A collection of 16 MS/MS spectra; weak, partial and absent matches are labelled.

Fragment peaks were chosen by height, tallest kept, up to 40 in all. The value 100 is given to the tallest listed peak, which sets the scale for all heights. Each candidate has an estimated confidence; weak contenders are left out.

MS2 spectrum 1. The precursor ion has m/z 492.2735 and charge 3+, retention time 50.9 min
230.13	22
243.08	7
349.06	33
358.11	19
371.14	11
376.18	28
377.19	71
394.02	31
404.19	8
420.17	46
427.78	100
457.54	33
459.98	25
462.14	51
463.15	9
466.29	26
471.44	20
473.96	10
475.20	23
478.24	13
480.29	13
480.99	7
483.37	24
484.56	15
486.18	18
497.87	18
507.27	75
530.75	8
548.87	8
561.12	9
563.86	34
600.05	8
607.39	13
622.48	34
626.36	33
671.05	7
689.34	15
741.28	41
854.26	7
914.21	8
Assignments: 349.06: y3 | 462.14: y4 | 561.12: y5 | 689.34: y6 | 471.44: b2 | 600.05: b3 | 394.02: b5++ | 914.21: b6 | 457.54: b6++ | 507.27: b7++ | 563.86: b8++ | 607.39: b9++ | 486.18: prec-H2O+++ | 463.15: y4 isotope
Call: [TMT6plex]-LQEADQVLSSR (99%)
Modified residues: a TMT 6/10/11-plex tag on the N-terminus; Share of listed intensity explained: 36%; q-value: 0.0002; Source protein: Golgin subfamily A member 5 (Golga5, Q9QYE6); Protein positions: 306-316

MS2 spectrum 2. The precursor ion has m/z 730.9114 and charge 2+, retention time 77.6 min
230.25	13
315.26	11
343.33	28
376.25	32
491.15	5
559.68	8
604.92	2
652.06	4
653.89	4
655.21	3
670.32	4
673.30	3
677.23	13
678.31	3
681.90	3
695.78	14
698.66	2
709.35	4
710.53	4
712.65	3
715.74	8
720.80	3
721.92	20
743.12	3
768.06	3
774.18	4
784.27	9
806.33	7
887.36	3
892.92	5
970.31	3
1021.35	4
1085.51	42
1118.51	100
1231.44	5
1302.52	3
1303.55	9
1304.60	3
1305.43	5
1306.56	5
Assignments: 376.25: y1 | 491.15: y2 | 677.23: y3 | 806.33: y4 | 1021.35: y6 | 1118.51: y7 | 559.68: y7++ | 343.33: b1 | 655.21: b4 | 784.27: b5 | 970.31: b6 | 1085.51: b7 | 315.26: a1 | 721.92: prec-H2O++ | 678.31: y3 isotope
Call: [TMT6plex]-LPSQEWDK[TMT6plex] (99%)
Modified residues: a TMT 6/10/11-plex tag on the N-terminus and a TMT 6/10/11-plex tag on K8; Share of listed intensity explained: 71%; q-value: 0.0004; Source protein: Alpha-1,3/1,6-mannosyltransferase ALG2 (Alg2, Q9DBE8); Protein positions: 254-261

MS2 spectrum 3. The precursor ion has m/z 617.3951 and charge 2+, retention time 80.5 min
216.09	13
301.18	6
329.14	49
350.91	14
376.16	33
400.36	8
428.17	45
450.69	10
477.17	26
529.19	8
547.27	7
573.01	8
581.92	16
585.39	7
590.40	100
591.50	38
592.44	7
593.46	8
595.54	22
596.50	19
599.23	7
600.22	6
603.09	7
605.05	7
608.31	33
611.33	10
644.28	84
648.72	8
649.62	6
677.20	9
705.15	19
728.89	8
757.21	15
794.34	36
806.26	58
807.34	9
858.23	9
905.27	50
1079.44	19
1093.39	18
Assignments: 376.16: y1 | 477.17: y2 | 590.40: y3 | 677.20: y4 | 806.26: y5 | 905.27: y6 | 329.14: b1 | 428.17: b2 | 644.28: b4 | 757.21: b5 | 858.23: b6 | 301.18: a1 | 400.36: a2 | 529.19: a3 | 608.31: prec-H2O++ | 591.50: y3 isotope | 807.34: y5 isotope
Call: [TMT6plex]-VVESLTK[TMT6plex] (99%)
Modified residues: a TMT 6/10/11-plex tag on the N-terminus and a TMT 6/10/11-plex tag on K7; Share of listed intensity explained: 67%; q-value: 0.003; Source protein: Nik-related protein kinase (Nrk, Q9R0G8); Protein positions: 322-328

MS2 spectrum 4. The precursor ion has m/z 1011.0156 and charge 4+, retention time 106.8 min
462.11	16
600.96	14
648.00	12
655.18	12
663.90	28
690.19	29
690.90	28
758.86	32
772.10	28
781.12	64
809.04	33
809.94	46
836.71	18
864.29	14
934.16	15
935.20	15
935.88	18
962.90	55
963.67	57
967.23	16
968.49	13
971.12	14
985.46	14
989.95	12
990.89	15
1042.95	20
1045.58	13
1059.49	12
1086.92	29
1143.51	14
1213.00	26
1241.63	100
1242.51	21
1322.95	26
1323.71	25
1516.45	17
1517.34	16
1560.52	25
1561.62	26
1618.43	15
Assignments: 462.11: y4 | 648.00: y5 | 1516.45: y13 | 758.86: y13++ | 809.04: y14++ | 962.90: y17++ | 1042.95: y18++ | 1086.92: y19++ | 1143.51: y20++ | 1322.95: y23++ | 600.96: b4 | 967.23: b8 | 663.90: b12++ | 1560.52: b14 | 1213.00: b22++ | 1517.34: y13 isotope | 1561.62: b14 isotope
Call: [TMT6plex]-SNGLGPVLSGNTAYPVISC[Carbamidomethyl]PPITPDWGAQDVWSSLR (90%)
Modified residues: a TMT 6/10/11-plex tag on the N-terminus and carbamidomethylation on C19; Share of listed intensity explained: 40%; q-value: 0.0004; Source protein: Bifunctional phosphoribosylaminoimidazole carboxylase/phosphoribosylaminoimidazole succinocarboxamide synthetase (Paics, Q9DCL9); Protein positions: 332-367

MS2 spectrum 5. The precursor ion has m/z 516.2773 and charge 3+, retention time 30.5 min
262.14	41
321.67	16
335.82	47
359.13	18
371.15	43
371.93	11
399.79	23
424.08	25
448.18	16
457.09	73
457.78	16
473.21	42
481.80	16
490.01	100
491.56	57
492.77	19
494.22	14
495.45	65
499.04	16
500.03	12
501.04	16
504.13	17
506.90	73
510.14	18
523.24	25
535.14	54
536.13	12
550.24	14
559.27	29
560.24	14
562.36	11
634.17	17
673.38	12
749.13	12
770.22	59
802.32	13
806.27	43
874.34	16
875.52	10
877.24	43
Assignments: 448.18: y4 | 535.14: y5 | 634.17: y6 | 749.13: y7 | 806.27: y8 | 877.24: y9 | 562.36: y11++ | 424.08: b2 | 523.24: b3 | 262.14: b3++ | 335.82: b4++ | 371.15: b5++ | 399.79: b6++ | 457.09: b7++ | 506.90: b8++ | 550.24: b9++ | 510.14: prec-H2O+++ | 536.13: y5 isotope
Call: [TMT6plex]-GHVFAGDVSSSVR (99%)
Modified residues: a TMT 6/10/11-plex tag on the N-terminus; Share of listed intensity explained: 50%; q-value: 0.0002; Source protein: Adhesion G protein-coupled receptor L2 (Adgrl2, Q8JZZ7); Protein positions: 556-568

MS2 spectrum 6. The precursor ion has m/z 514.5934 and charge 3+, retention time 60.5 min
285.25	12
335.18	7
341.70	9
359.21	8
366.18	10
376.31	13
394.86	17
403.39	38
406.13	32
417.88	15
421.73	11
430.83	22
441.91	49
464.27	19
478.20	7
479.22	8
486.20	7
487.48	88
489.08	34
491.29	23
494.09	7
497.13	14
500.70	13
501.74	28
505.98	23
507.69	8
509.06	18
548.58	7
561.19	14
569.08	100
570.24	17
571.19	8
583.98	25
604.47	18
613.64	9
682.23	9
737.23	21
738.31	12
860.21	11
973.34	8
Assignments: 335.18: y2 | 406.13: y3 | 285.25: y4++ | 682.23: y5 | 341.70: y5++ | 486.20: y7++ | 359.21: b1 | 430.83: b5++ | 973.34: b6 | 487.48: b6++ | 604.47: b8++ | 421.73: y6++ or b5-H2O++ | 569.08: b7++ or y4
Call: [TMT6plex]-EVIEC[Carbamidomethyl]LYAC[Carbamidomethyl]R (99%)
Modified residues: a TMT 6/10/11-plex tag on the N-terminus, carbamidomethylation on C5 and carbamidomethylation on C9; Share of listed intensity explained: 41%; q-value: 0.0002; Source protein: Calsyntenin-3 (Clstn3, Q99JH7); Protein positions: 541-550

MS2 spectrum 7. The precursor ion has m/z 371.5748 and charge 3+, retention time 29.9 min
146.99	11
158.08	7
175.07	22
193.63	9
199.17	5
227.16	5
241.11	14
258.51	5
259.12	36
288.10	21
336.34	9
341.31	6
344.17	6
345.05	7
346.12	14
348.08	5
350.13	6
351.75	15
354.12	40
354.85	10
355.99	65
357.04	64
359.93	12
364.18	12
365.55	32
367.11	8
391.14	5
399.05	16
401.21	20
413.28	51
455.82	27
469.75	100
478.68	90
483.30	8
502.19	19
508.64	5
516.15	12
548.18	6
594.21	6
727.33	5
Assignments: 175.07: y1 | 288.10: y2 | 401.21: y3 | 502.19: y4 | 727.33: y6 | 364.18: y6++ | 193.63: b1++ | 483.30: b2 | 413.28: b5++ | 469.75: b6++ | 158.08: y1-NH3 | 594.21: b3-NH3 | 365.55: prec-H2O+++
Call: [TMT6plex]-RPQTLLR (99%)
Modified residues: a TMT 6/10/11-plex tag on the N-terminus; Share of listed intensity explained: 38%; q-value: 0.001; Source protein: Synaptogyrin-3 (Syngr3, Q8R191); Protein positions: 23-29

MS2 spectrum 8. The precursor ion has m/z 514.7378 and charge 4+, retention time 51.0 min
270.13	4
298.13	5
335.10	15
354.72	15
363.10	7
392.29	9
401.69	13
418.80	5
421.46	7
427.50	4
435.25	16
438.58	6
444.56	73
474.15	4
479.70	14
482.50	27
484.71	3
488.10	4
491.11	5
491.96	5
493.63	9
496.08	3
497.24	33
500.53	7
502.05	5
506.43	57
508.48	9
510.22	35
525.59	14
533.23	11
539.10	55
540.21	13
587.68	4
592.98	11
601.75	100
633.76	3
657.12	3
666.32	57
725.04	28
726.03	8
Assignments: 335.10: y2 | 539.10: y4 | 270.13: y4++ | 725.04: y5 | 496.08: y7++ | 533.23: b7++ | 601.75: b8++ | 401.69: b8+++ | 666.32: b9++ | 444.56: b9+++ | 525.59: b11+++ | 592.98: b8-H2O++ | 510.22: prec-H2O++++ | 540.21: y4 isotope | 726.03: y5 isotope
Call: [TMT6plex]-TANYDRDHEWGFC[Carbamidomethyl]R (99%)
Modified residues: a TMT 6/10/11-plex tag on the N-terminus and carbamidomethylation on C13; Share of listed intensity explained: 63%; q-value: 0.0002; Source protein: Cation-independent mannose-6-phosphate receptor (Igf2r, Q07113); Protein positions: 1923-1936

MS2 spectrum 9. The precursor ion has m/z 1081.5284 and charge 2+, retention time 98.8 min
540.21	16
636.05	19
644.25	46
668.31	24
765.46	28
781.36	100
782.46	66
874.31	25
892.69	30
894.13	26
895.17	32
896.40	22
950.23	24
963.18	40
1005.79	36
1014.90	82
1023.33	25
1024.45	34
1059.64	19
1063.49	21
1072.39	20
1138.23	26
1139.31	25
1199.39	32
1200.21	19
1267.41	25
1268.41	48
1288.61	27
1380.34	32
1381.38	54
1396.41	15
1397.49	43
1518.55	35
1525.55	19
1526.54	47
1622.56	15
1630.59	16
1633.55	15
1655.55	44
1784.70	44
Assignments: 963.18: y8 | 540.21: y9++ | 1288.61: y11 | 1518.55: y13 | 1633.55: y14 | 644.25: b4 | 874.31: b6 | 1199.39: b9 | 1630.59: b13 | 1072.39: prec-H2O++ | 1200.21: b9 isotope
Call: [TMT6plex]-SLVDETPLDVC[Carbamidomethyl]GDEEVR (90%)
Modified residues: a TMT 6/10/11-plex tag on the N-terminus and carbamidomethylation on C11; Share of listed intensity explained: 22%; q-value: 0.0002; Source protein: Protein phosphatase 1 regulatory subunit 16A (Ppp1r16a, Q923M0); Protein positions: 295-311

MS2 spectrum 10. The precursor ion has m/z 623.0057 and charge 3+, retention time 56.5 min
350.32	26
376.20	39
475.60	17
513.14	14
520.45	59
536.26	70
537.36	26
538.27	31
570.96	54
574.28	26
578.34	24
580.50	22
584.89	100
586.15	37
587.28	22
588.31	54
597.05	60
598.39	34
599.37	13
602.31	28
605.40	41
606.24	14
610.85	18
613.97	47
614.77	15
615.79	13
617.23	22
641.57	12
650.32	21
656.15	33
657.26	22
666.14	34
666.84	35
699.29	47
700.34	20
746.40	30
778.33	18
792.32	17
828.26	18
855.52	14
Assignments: 376.20: y1 | 536.26: y2 | 699.29: y3 | 350.32: y3++ | 828.26: y4 | 520.45: b9++ | 584.89: b10++ | 666.84: b11++ | 746.40: b12++ | 617.23: prec-H2O+++ | 537.36: y2 isotope | 700.34: y3 isotope
Call: [TMT6plex]-AEILPASGAEYC[Carbamidomethyl]K[TMT6plex] (90%)
Modified residues: a TMT 6/10/11-plex tag on the N-terminus, carbamidomethylation on C12 and a TMT 6/10/11-plex tag on K13; Share of listed intensity explained: 40%; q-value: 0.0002; Source protein: Trafficking protein particle complex subunit 10 (Trappc10, Q3TLI0); Protein positions: 1062-1074

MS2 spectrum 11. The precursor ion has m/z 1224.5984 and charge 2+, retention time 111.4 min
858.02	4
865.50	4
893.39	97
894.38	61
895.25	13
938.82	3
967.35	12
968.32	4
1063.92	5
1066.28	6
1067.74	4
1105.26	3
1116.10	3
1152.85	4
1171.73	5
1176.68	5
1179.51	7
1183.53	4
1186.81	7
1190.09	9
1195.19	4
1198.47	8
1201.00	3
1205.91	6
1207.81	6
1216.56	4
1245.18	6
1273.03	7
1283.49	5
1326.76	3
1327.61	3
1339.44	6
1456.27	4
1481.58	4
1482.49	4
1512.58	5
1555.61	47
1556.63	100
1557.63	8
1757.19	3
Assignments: 893.39: y8 | 1481.58: y13 | 967.35: b5 | 1179.51: b7 | 1339.44: b8 | 1555.61: b10 | 894.38: y8 isotope | 968.32: b5 isotope
Call: [TMT6plex]-YLC[Carbamidomethyl]WDVLC[Carbamidomethyl]TDPPVVDNPR (90%)
Modified residues: a TMT 6/10/11-plex tag on the N-terminus, carbamidomethylation on C3 and carbamidomethylation on C8; Share of listed intensity explained: 48%; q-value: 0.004; Source protein: Lysosomal alpha-mannosidase (Man2b1, O09159); Protein positions: 266-283

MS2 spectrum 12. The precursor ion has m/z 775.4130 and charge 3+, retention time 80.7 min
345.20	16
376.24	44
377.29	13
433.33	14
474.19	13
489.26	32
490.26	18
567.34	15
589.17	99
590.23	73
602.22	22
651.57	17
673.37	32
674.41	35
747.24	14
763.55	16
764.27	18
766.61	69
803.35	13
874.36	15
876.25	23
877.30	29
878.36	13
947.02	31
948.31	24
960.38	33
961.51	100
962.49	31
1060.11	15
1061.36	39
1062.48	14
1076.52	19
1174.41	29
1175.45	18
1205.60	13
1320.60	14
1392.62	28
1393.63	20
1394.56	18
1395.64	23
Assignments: 376.24: y1 | 433.33: y2 | 766.61: y12++ | 567.34: b8++ | 874.36: y6-NH3 | 651.57: b10-H2O++ | 377.29: y1 isotope
Call: [TMT6plex]-TYNALNNLSVNSENQGK[TMT6plex] (60%); else something unlisted (40%)

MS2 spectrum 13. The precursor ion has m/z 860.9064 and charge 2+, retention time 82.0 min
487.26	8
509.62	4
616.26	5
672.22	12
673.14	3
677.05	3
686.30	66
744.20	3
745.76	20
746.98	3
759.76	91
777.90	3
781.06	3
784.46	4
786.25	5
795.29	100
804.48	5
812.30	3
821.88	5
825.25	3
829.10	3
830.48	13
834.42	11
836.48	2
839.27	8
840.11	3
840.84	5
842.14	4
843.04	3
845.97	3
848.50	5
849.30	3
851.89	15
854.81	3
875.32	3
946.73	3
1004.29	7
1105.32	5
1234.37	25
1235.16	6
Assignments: 744.20: b4 | 875.32: b5 | 1004.29: b6 | 686.30: b9++ | 759.76: b10++ | 795.29: b11++ | 487.26: y4 or b2 | 1234.37: y10 or b8 | 851.89: prec-H2O++
Call: [TMT6plex]-QEEQMETEHFAL (99%)
Modified residues: a TMT 6/10/11-plex tag on the N-terminus; Share of listed intensity explained: 67%; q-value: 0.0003; Source protein: PC4 and SFRS1-interacting protein (Psip1, A2BI12); Protein positions: 316-327

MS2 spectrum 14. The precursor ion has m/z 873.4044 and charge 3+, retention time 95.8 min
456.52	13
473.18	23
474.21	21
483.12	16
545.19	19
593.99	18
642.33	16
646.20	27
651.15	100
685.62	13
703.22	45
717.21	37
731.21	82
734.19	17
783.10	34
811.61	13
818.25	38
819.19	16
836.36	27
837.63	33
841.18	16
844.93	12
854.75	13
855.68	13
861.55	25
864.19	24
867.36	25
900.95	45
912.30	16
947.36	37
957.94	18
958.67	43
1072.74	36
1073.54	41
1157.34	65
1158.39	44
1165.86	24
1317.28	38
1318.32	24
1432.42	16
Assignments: 545.19: y4 | 703.22: y6 | 818.25: y7 | 947.36: y8 | 1157.34: y10 | 1317.28: y11 | 1432.42: y12 | 717.21: y12++ | 483.12: b3 | 646.20: b4 | 783.10: b5 | 912.30: b6 | 456.52: b6++ | 593.99: b8++ | 651.15: b9++ | 731.21: b10++ | 836.36: b12++ | 900.95: b13++ | 958.67: b14++ | 1072.74: b17++ | 1165.86: b18++ | 844.93: y14-H2O++ | 867.36: prec-H2O+++ | 819.19: y7 isotope | 1158.39: y10 isotope | 1318.32: y11 isotope
Call: [TMT6plex]-GPVYHENC[Carbamidomethyl]DC[Carbamidomethyl]PLEDSAAWLR (99%)
Modified residues: a TMT 6/10/11-plex tag on the N-terminus, carbamidomethylation on C8 and carbamidomethylation on C10; Share of listed intensity explained: 76%; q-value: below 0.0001; Source protein: Protein O-glucosyltransferase 2 (Poglut2, Q9JHP7); Protein positions: 130-149

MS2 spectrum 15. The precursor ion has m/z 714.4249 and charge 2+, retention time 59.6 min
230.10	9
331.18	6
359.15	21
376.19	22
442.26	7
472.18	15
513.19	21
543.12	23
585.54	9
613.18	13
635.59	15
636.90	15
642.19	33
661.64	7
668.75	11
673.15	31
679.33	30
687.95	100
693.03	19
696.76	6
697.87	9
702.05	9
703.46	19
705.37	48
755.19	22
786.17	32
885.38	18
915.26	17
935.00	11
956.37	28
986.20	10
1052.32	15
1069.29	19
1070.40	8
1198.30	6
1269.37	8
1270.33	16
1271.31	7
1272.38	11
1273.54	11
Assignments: 376.19: y1 | 513.19: y2 | 673.15: y3 | 786.17: y4 | 885.38: y5 | 956.37: y6 | 1069.29: y7 | 472.18: b2 | 543.12: b3 | 642.19: b4 | 755.19: b5 | 915.26: b6 | 1052.32: b7 | 331.18: a1 | 359.15: b1 or y1-NH3 | 705.37: prec-H2O++ | 1070.40: y7 isotope
Call: [TMT6plex]-EIAVLC[Carbamidomethyl]HK[TMT6plex] (99%)
Modified residues: a TMT 6/10/11-plex tag on the N-terminus, carbamidomethylation on C6 and a TMT 6/10/11-plex tag on K8; Share of listed intensity explained: 52%; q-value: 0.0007

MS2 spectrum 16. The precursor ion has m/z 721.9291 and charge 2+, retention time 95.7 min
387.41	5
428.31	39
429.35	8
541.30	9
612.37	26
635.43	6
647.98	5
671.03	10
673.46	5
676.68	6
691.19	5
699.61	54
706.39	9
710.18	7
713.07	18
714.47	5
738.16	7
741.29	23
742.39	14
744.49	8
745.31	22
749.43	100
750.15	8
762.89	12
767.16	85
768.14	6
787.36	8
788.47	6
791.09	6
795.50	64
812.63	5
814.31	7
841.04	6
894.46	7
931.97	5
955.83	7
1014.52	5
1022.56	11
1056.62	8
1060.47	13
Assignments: 387.41: y3 | 1014.52: y9 | 814.31: b6 | 1056.62: b8 | 612.37: y5-NH3 | 812.63: y7-NH3 | 673.46: a5 | 713.07: prec-H2O++
Call: [TMT6plex]-AQGQSILEVLR (90%)
Modified residues: a TMT 6/10/11-plex tag on the N-terminus; Share of listed intensity explained: 12%; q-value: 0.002; Source protein: Zinc finger ZZ-type and EF-hand domain-containing protein 1 (Zzef1, Q5SSH7); Protein positions: 1581-1591

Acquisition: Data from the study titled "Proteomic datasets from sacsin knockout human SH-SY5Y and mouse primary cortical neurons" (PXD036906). Sample: Mus musculus. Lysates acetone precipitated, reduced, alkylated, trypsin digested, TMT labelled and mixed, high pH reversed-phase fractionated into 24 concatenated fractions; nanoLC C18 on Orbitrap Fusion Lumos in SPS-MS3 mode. Digested with trypsin. Peptide fragmentation: CID. Fragment tolerance: 0.5 m/z.